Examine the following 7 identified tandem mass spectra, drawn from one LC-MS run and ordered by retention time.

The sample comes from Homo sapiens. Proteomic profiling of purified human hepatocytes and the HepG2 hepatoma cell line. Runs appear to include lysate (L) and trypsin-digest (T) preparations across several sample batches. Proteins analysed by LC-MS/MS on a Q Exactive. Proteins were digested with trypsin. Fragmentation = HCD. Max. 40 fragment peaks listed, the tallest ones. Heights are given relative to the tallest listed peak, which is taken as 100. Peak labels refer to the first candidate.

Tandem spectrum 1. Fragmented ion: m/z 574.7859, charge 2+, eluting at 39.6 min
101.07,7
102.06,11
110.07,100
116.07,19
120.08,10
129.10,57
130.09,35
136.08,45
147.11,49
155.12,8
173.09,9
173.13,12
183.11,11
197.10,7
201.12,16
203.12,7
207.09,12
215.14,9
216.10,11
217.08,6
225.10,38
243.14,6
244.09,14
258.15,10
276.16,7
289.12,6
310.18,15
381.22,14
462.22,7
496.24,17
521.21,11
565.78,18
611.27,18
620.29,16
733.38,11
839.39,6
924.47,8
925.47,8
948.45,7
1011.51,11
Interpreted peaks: y1 147.11, y2 310.18, y3 381.22, y4 496.24, y5 611.27, y8 924.47, y9 1011.51, b2 225.10, b8 839.39, y1-H2O 129.10, y1-NH3 130.09, b2-H2O 207.09, a2 197.10, prec-H2O++ 565.78, TL internal 215.14, imm(H) 110.07, imm(Y) 136.08, y8 M+1 925.47
Top hit: HSTLVN(deam)DAYK (99%)

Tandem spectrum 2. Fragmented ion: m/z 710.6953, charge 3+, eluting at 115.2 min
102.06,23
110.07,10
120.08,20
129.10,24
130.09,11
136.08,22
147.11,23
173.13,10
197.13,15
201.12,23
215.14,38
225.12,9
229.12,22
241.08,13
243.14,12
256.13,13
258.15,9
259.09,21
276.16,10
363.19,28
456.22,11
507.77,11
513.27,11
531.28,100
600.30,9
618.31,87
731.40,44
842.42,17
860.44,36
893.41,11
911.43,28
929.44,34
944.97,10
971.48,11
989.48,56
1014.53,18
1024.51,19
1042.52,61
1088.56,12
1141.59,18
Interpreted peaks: y1 147.11, y2 276.16, y3 363.19, y5 531.28, y6 618.31, y7 731.40, y8 860.44, y9 989.48, y10 1088.56, b2 243.14, b8 929.44, b9 1042.52, b10 1141.59, y1-H2O 129.10, y1-NH3 130.09, y2-H2O 258.15, y5-H2O 513.27, y6-H2O 600.30, y9-H2O 971.48, b2-H2O 225.12, b8-H2O 911.43, b8-H2O++ 456.22, b9-H2O 1024.51, a1 102.06, a2 215.14, a9 1014.53, SL-CO internal 173.13, SL internal 201.12, VE internal 229.12, EE-H2O internal 241.08, SPA internal 256.13, EE internal 259.09
Top hit: EINAREESLVEELSPASEK (99%)

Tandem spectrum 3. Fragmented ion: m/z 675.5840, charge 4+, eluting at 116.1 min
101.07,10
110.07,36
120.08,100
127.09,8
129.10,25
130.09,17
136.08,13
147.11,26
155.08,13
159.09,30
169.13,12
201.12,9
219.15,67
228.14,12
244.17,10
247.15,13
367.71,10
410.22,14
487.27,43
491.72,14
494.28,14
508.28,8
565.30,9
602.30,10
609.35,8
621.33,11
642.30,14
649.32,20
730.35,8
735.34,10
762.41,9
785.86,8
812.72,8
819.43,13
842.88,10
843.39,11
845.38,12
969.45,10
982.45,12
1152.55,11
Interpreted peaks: y1 147.11, y4 487.27, y5 602.30, y6 730.35, y7 845.38, y8 982.45, y8++ 491.72, y10 1152.55, y11++ 642.30, y12++ 735.34, y13++ 785.86, y14++ 842.88, y17++ 969.45, b2 247.15, b5 649.32, b6 762.41, b7 819.43, b7++ 410.22, b9++ 508.28, b10++ 565.30, y1-H2O 129.10, y1-NH3 130.09, a2 219.15, a5 621.33, GP-CO internal 127.09, GP internal 155.08, VQ internal 228.14, imm(Q) 101.07, imm(H) 110.07, imm(F) 120.08, imm(W) 159.09, y14++ M+1 843.39
Top hit: FVQHHIGPVNTWMGLHDQN(deam)GPWK (99%)

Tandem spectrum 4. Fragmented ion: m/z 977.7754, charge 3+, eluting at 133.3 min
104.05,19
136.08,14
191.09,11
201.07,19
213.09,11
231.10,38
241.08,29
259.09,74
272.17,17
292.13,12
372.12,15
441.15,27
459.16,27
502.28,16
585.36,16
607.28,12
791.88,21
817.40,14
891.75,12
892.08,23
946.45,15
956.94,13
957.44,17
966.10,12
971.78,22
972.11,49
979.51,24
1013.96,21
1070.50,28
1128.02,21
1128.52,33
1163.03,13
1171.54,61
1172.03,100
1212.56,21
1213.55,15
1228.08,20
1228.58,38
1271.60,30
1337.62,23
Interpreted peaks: y2 272.17, y4 502.28, y6 817.40, y7 946.45, y9 1212.56, y12++ 791.88, y15++ 956.94, y16++ 1013.96, y17++ 1070.50, y18++ 1128.02, y19++ 1171.54, y20++ 1228.08, y21++ 1271.60, y22+++ 891.75, b2 259.09, y19-NH3++ 1163.03, b2-H2O 241.08, b3-H2O 372.12, b4-H2O 459.16, a2 231.10, prec-H2O+++ 971.78, prec-NH3+++ 972.11, imm(M) 104.05, y22+++ M+1 892.08, y15++ M+1 957.44, y18++ M+1 1128.52, y19++ M+1 1172.03, y20++ M+1 1228.58
Top hit: EEMSLSDLNSQDRVDHEEWEMVPR (99%)

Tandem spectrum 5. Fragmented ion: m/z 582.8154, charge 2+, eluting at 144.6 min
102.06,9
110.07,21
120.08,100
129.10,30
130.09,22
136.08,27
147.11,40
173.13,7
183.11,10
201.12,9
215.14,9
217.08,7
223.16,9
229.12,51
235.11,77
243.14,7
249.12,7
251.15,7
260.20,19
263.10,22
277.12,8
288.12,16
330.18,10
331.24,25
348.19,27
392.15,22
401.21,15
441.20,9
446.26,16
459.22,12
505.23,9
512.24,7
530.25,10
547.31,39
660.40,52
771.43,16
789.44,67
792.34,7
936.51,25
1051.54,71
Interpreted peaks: y1 147.11, y2 260.20, y3 331.24, y4 446.26, y5 547.31, y6 660.40, y7 789.44, y8 936.51, y9 1051.54, b2 229.12, b4 505.23, y1-H2O 129.10, y1-NH3 130.09, y7-H2O 771.43, a2 201.12, a3 348.19, LT internal 215.14, TD internal 217.08, N(deam)F-CO internal 235.11, EL internal 243.14, FE-CO internal 249.12, N(deam)F internal 263.10, FE internal 277.12, TDA internal 288.12, N(deam)FE internal 392.15, LTDA internal 401.21, imm(E) 102.06, imm(F) 120.08
Top hit: LN(deam)FELTDALK (99%)

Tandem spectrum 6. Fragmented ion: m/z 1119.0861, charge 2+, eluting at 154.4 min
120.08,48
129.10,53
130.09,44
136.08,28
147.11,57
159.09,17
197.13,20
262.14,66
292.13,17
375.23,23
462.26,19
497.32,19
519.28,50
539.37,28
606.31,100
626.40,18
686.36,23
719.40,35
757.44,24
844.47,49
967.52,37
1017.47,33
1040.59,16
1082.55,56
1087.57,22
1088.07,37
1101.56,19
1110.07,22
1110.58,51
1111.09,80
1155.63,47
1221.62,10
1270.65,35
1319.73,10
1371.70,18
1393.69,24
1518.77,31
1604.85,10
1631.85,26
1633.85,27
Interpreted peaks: y1 147.11, y2 262.14, y3 375.23, y4 462.26, y5 519.28, y6 606.31, y7 719.40, y9 967.52, y10 1082.55, y13 1393.69, b5 539.37, b6 626.40, b7 757.44, b8 844.47, b10 1040.59, b11 1155.63, b12 1270.65, b13 1371.70, b13++ 686.36, b14 1518.77, b15 1631.85, y1-H2O 129.10, y1-NH3 130.09, prec-H2O++ 1110.07, prec-NH3++ 1110.58, PV internal 197.13, imm(F) 120.08, prec-NH3++ M+1 1111.09
Top hit: RVVALSMSPVDDTFISGSLDK (99%)

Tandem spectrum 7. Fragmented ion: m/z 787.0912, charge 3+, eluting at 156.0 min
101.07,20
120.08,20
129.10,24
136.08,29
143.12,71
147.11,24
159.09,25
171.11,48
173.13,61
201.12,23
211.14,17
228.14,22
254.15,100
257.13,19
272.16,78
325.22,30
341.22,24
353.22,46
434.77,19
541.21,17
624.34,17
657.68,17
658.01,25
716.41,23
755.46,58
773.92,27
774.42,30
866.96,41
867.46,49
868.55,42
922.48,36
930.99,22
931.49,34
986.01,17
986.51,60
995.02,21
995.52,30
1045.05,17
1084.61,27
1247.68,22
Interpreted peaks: y1 147.11, y6 755.46, y7 868.55, y7++ 434.77, y9 1084.61, y10 1247.68, y10++ 624.34, y12++ 716.41, y13++ 773.92, y14++ 866.96, y15++ 930.99, y16++ 995.02, b2 171.11, b3 272.16, b17++ 986.51, y1-H2O 129.10, y15-NH3++ 922.48, y16-H2O++ 986.01, b3-H2O 254.15, b4-H2O 353.22, a2 143.12, TV-CO internal 173.13, TV internal 201.12, LP internal 211.14, VQ internal 228.14, QQ internal 257.13, imm(Q) 101.07, imm(Y) 136.08, imm(W) 159.09, y13++ M+1 774.42, y14++ M+1 867.46, y15++ M+1 931.49, y16++ M+1 995.52
Top hit: GLTVQQWDALYTDLPNRQLK (99%)